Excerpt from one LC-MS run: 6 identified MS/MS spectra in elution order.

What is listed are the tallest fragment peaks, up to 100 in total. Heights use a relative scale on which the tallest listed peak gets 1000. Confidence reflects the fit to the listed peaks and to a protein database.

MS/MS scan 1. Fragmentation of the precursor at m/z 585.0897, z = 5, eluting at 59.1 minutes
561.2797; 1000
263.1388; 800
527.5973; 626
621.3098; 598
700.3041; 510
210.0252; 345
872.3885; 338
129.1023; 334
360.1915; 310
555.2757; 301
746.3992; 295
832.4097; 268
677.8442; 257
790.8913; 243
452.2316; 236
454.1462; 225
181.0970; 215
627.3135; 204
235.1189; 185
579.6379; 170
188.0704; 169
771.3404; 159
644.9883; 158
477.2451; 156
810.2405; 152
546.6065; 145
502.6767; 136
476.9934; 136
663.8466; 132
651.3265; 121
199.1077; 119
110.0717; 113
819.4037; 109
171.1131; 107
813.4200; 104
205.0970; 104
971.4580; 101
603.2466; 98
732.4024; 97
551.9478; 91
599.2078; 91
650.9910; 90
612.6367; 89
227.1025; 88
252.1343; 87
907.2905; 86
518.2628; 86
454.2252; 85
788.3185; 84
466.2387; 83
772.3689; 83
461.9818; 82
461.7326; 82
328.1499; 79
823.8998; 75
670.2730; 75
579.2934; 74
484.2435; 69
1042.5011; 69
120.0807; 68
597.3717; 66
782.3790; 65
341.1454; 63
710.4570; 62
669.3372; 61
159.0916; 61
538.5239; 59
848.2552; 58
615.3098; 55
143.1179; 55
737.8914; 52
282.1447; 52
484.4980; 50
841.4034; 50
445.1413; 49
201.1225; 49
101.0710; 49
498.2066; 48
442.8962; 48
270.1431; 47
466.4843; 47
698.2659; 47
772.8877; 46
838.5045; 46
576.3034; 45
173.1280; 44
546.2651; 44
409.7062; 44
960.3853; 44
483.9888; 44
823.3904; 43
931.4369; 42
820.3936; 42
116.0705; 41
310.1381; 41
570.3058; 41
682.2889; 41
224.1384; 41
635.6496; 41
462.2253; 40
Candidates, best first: {"RERDSERAPASVPETPTAVTAPHSSSW": 0.90}
Modifications: none
Source protein: Phosphatidylserine lipase ABHD16A (ABHD16A, O95870)
Residues: 18-44
Organism: Homo sapiens
Observed mass: 2920.412 Da
Assignments:
m/z 110.07: imm H
m/z 159.09: imm W
m/z 205.10: y1
m/z 252.13: int(PTA-H2O)
m/z 270.14: int(PTA)
m/z 310.14: int(PET-H2O)
m/z 328.15: int(PET)
m/z 452.23: b12³⁺
m/z 527.60: b14³⁺
m/z 561.28: b15³⁺
m/z 603.25: y5
m/z 627.31: b17³⁺
m/z 650.99: b18³⁺
m/z 651.33: b18³⁺ isotope
m/z 669.34: b12-NH3²⁺
m/z 677.84: b12²⁺
m/z 682.29: y6-H2O
m/z 700.30: y6
m/z 771.34: y7
m/z 782.38: b14-NH3²⁺
m/z 790.89: b14²⁺
m/z 832.41: b15-H2O²⁺
m/z 872.39: y8
m/z 971.46: y9
m/z 1042.50: y10

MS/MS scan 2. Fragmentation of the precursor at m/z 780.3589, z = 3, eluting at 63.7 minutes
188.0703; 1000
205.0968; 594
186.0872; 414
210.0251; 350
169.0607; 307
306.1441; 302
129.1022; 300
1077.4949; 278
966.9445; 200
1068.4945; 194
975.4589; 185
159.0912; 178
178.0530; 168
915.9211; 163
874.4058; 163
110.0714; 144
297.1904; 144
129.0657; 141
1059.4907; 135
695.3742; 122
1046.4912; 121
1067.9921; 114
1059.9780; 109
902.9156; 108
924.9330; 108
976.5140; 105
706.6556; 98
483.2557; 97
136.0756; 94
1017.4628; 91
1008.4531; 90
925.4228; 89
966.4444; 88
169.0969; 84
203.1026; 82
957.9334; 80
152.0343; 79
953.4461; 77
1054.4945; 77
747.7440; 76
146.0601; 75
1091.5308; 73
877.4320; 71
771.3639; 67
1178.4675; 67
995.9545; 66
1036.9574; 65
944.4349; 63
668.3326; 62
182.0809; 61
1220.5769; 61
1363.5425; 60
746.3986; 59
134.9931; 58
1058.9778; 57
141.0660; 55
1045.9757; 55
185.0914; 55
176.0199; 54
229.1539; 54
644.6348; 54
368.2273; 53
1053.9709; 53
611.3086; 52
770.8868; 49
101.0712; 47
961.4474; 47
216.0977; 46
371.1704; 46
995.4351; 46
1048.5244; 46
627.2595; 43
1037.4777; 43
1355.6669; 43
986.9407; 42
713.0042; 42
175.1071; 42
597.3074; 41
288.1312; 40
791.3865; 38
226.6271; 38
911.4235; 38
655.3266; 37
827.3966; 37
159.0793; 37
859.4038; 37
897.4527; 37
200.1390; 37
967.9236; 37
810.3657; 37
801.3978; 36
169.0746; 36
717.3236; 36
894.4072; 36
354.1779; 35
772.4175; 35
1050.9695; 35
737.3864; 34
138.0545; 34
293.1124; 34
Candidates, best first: {"GQPAKADQC(+57.02)YEDVRVSQTTW": 0.99}
Modifications: carbamidomethylation on C9
Source protein: Coronin-1A (CORO1A, P31146)
Residues: 16-35
Organism: Homo sapiens
Observed mass: 2338.055 Da
Assignments:
m/z 101.07: imm Q
m/z 136.08: imm Y
m/z 159.09: imm W
m/z 169.06: b2-NH3
m/z 186.09: b2
m/z 205.10: y1
m/z 288.13: y2-H2O
m/z 297.19: int(PAK)
m/z 306.14: y2
m/z 354.18: b4
m/z 368.23: int(PAKA)
m/z 483.26: int(PAKAD)
m/z 611.31: int(PAKADQ)
m/z 668.33: b7
m/z 859.40: b15²⁺
m/z 894.41: b16-NH3²⁺
m/z 902.92: b16²⁺
m/z 957.93: b17-H2O²⁺
m/z 966.94: b17²⁺
m/z 976.51: y8
m/z 1008.45: b18-H2O²⁺
m/z 1017.46: b18²⁺
m/z 1058.98: b19-H2O²⁺
m/z 1059.49: b19-NH3²⁺
m/z 1067.99: b19²⁺
m/z 1068.49: y18-H2O²⁺
m/z 1077.49: y18²⁺
m/z 1091.53: y9
m/z 1220.58: y10
m/z 1363.54: b12

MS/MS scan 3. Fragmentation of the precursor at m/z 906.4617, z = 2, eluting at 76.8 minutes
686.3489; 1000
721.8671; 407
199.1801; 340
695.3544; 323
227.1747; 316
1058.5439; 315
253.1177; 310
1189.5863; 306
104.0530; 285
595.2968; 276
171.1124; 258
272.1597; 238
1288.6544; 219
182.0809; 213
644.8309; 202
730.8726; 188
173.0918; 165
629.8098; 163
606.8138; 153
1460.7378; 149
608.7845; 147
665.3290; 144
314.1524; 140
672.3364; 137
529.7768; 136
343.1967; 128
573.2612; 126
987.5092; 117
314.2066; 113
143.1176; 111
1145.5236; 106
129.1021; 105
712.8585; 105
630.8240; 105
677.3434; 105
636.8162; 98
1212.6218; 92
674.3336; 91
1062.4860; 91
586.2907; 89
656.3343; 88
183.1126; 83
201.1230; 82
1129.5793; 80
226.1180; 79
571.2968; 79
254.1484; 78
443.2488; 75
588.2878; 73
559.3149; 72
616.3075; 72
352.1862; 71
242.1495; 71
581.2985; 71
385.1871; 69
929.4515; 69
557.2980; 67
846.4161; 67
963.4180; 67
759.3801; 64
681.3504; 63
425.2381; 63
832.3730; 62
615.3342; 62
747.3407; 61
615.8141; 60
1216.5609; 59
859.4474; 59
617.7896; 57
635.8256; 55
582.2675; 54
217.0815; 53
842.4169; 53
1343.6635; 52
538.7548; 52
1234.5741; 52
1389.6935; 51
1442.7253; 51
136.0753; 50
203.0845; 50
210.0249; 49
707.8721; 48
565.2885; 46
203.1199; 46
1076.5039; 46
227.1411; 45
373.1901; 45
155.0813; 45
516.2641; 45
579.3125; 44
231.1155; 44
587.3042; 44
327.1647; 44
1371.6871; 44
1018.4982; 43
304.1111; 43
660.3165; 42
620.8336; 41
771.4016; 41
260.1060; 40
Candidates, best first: {"LLSESGSGKGAAMVTAVAY": 0.99}
Modifications: none
Source protein: Hexokinase-1 (HK1, P19367)
Residues: 443-461
Organism: Homo sapiens
Observed mass: 1810.909 Da
Assignments:
m/z 104.05: imm M
m/z 136.08: imm Y
m/z 143.12: int(AV-CO)
m/z 155.08: int(TA-H2O)
m/z 171.11: int(AV)
m/z 173.09: int(TA)
m/z 182.08: y1
m/z 183.11: int(LS-H2O)
m/z 199.18: a2
m/z 201.12: int(LS)
m/z 203.08: int(AM)
m/z 203.12: int(MV-CO)
m/z 217.08: int(SE)
m/z 227.17: b2
m/z 231.12: int(MV)
m/z 242.15: int(AVA)
m/z 253.12: y2
m/z 254.15: int(VTA-H2O)
m/z 272.16: int(VTA)
m/z 304.11: int(SES)
m/z 314.21: b3
m/z 343.20: int(TAVA)
m/z 352.19: y3
m/z 373.19: int(AAMV)
m/z 425.24: b4-H2O
m/z 443.25: b4
m/z 529.78: b12²⁺
m/z 586.29: b13-H2O²⁺
m/z 587.30: b6
m/z 595.30: b13²⁺
m/z 635.83: b14-H2O²⁺
m/z 644.83: b14²⁺
m/z 674.33: b7
m/z 686.35: b15-H2O²⁺
m/z 695.35: b15²⁺
m/z 721.87: b16-H2O²⁺
m/z 730.87: b16²⁺
m/z 771.40: b17-H2O²⁺
m/z 842.42: b9-NH3
m/z 859.45: b9
m/z 987.51: b11
m/z 1058.54: b12
m/z 1189.59: b13
m/z 1288.65: b14
m/z 1371.69: b15-H2O
m/z 1389.69: b15
m/z 1442.73: b16-H2O
m/z 1460.74: b16

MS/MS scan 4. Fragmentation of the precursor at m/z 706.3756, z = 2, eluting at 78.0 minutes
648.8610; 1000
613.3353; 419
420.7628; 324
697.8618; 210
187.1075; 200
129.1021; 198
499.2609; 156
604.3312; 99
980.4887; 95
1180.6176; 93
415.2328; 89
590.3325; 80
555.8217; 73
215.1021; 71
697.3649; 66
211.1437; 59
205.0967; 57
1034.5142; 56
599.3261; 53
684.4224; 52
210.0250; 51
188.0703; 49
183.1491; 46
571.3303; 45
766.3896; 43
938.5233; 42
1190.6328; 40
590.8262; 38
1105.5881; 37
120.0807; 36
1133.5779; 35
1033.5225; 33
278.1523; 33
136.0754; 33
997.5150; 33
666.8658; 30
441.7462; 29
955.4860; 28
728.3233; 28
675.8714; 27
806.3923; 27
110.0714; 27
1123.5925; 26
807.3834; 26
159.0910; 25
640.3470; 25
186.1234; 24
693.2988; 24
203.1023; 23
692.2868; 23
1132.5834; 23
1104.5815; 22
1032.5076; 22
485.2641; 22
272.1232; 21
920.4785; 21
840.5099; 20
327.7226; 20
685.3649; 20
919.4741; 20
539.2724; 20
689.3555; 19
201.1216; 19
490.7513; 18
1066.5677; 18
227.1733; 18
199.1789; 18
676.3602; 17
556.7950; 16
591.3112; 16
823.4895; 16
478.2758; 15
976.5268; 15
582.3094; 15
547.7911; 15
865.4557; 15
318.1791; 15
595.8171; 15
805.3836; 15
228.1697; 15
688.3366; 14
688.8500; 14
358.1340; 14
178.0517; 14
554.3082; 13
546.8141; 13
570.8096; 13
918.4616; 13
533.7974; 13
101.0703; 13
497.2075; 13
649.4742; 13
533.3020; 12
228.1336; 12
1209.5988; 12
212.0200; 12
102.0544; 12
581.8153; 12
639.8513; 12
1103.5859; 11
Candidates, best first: {"DVGGQDRIRPLW": 0.99}
Modifications: none
Source protein: ADP-ribosylation factor 4 (ARF4, P18085)
Residues: 67-78
Organism: Homo sapiens
Observed mass: 1410.737 Da
Assignments:
m/z 101.07: imm Q
m/z 159.09: imm W
m/z 183.15: int(PL-CO)
m/z 187.11: a2
m/z 205.10: y1
m/z 211.14: int(PL)
m/z 215.10: b2
m/z 272.12: b3
m/z 318.18: y2
m/z 358.13: int(GGQD)
m/z 415.23: y3
m/z 420.76: y6²⁺
m/z 478.28: y7²⁺
m/z 490.75: b9-NH3²⁺
m/z 499.26: b9²⁺
m/z 533.30: y8-H2O²⁺
m/z 533.80: y8-NH3²⁺
m/z 539.27: b10-NH3²⁺
m/z 547.79: b10²⁺
m/z 554.31: y4-NH3
m/z 570.81: y9²⁺
m/z 571.33: y4
m/z 595.82: b11-NH3²⁺
m/z 599.33: y10²⁺
m/z 604.33: b11²⁺
m/z 639.85: y11-H2O²⁺
m/z 640.35: y11-NH3²⁺
m/z 648.86: y11²⁺
m/z 684.42: y5
m/z 697.36: prec-H2O²⁺
m/z 697.86: prec-NH3²⁺
m/z 728.32: b7
m/z 823.49: y6-NH3
m/z 840.51: y6
m/z 938.52: y7-NH3
m/z 980.49: b9-NH3
m/z 997.52: b9
m/z 1066.57: y8-NH3
m/z 1123.59: y9-NH3
m/z 1180.62: y10-NH3
m/z 1190.63: b11-NH3

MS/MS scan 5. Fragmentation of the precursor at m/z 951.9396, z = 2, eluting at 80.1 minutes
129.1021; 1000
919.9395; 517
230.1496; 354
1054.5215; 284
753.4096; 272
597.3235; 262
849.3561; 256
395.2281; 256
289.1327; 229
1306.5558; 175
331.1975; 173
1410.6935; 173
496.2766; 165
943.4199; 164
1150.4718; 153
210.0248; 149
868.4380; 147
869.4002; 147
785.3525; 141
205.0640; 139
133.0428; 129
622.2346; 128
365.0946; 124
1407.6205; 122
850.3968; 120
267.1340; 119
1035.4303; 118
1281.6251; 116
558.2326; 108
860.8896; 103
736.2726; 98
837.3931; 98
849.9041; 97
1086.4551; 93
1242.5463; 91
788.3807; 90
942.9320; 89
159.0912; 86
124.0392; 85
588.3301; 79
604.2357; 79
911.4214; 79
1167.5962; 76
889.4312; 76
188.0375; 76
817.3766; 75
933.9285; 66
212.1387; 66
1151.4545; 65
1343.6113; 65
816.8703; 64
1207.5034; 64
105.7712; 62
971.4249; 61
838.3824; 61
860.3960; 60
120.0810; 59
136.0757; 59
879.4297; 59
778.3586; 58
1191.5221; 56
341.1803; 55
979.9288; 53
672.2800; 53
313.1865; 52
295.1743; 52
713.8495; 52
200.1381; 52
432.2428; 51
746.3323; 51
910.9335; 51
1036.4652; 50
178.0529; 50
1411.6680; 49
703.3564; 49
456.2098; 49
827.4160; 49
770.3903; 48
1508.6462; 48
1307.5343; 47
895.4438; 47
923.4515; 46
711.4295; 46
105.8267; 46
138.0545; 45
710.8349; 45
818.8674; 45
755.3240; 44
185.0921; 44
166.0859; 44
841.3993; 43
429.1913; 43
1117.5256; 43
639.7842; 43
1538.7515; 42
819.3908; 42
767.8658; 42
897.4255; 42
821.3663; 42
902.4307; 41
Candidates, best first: {"GM(+15.99)C(+57.02)KENIWDGVTTKTF": 0.99}
Modifications: oxidation on M2 and carbamidomethylation on C3
Source protein: Protein kinase C beta type (PRKCB, P05771)
Residues: 486-501
Organism: Homo sapiens
Observed mass: 1901.865 Da
Assignments:
m/z 120.08: imm F
m/z 133.04: imm C(cam)
m/z 159.09: imm W
m/z 166.09: y1
m/z 205.06: b2
m/z 212.14: int(TK-H2O)
m/z 230.15: int(TK)
m/z 267.13: y2
m/z 289.13: int(C(+57.02)K)
m/z 313.19: int(TTK-H2O)
m/z 331.20: int(TTK)
m/z 365.09: b3
m/z 395.23: y3
m/z 429.19: b4-CH4SO
m/z 432.24: int(TTKT)
m/z 496.28: y4
m/z 558.23: b5-CH4SO
m/z 597.32: y5
m/z 622.23: b5
m/z 672.28: b6-CH4SO
m/z 736.27: b6
m/z 753.41: y7
m/z 818.87: b14²⁺
m/z 821.37: a7
m/z 841.40: y14-NH3²⁺
m/z 849.36: b7
m/z 849.90: y14²⁺
m/z 860.40: b15-H2O²⁺
m/z 860.89: b15-NH3²⁺
m/z 868.44: y8
m/z 869.40: b15²⁺
m/z 919.94: prec-CH4SO²⁺
m/z 942.93: prec-H2O²⁺
m/z 943.42: prec-NH3²⁺
m/z 1035.43: b8
m/z 1054.52: y9
m/z 1150.47: b9
m/z 1167.60: y10
m/z 1207.50: b10
m/z 1306.56: b11
m/z 1343.61: b12-CH4SO
m/z 1407.62: b12
m/z 1410.69: y12
m/z 1508.65: b13

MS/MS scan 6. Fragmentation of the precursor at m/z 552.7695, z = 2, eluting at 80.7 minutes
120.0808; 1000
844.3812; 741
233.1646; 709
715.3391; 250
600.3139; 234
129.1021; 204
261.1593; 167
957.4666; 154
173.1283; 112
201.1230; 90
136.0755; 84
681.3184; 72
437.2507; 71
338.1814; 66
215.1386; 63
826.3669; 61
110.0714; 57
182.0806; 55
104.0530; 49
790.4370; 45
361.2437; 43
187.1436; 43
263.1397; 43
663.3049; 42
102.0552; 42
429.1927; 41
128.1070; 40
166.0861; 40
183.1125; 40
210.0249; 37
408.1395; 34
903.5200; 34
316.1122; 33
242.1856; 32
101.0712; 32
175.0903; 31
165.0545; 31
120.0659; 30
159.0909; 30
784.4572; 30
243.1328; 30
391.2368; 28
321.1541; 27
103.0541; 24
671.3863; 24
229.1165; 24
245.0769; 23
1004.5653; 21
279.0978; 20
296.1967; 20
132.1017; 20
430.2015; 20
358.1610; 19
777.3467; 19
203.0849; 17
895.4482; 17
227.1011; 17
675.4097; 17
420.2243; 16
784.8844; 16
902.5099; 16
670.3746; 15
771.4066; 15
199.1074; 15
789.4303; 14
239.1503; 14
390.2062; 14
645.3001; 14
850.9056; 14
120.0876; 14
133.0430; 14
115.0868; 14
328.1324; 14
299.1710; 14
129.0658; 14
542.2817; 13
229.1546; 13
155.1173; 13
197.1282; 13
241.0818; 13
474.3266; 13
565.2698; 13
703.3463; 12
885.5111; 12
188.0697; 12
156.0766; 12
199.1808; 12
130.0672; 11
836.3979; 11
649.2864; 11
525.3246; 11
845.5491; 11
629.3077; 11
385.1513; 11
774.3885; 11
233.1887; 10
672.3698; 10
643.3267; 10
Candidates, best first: {"FLEDYVRY": 0.99}
Modifications: none
Source protein: WASH complex subunit 5 (WASHC5, Q12768)
Residues: 1128-1135
Organism: Homo sapiens
Observed mass: 1103.524 Da
Assignments:
m/z 102.06: imm E
m/z 120.08: imm F
m/z 136.08: imm Y
m/z 182.08: y1
m/z 215.14: int(LE-CO)
m/z 233.16: a2
m/z 243.13: int(LE)
m/z 245.08: int(ED)
m/z 261.16: b2
m/z 263.14: int(YV)
m/z 279.10: int(DY)
m/z 321.15: y2-NH3
m/z 338.18: y2
m/z 358.16: int(LED)
m/z 390.21: b3
m/z 408.14: int(EDY)
m/z 420.22: y3-NH3
m/z 437.25: y3
m/z 600.31: y4
m/z 715.34: y5
m/z 826.37: y6-H2O
m/z 844.38: y6
m/z 957.47: y7

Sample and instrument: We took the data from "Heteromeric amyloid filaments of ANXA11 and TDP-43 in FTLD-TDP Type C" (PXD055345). The biological source of the sample is Homo sapiens. Sample conditions: material: prefrontal cortex, sarkosyl-insoluble filament extract; clinical group: FTLD-TDP type C; extract: sarkosyl-insoluble, chymotrypsin digest; fraction: 4. The enzyme used for digestion was chymotrypsin. Instrument: Q Exactive Plus (fragmentation by HCD).